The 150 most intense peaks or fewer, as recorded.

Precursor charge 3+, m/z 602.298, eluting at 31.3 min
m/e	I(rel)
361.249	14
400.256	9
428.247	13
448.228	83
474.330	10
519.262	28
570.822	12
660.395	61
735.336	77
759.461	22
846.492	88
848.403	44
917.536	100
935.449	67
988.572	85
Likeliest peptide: VSAGLAENQSLSEAWS[Formyl]K - doubtful
Measured neutral mass: 1803.872 Da
Matched peaks: y3 +WS[Formyl]K = 448.228 | y4 +A = 519.262 | y6 +SE = 735.336 | y7 +L = 848.403 | y8 +S = 935.449 | b5 = 428.247 | a5 = 400.256

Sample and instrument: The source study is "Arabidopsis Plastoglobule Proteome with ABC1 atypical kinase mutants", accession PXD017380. Source organism: Arabidopsis thaliana. The sample: strain: Col-0; time: 2.5 weeks growth; medium: soil, 16 hour photoperiod. The digest was prepared with trypsin. Measured on Q Exactive.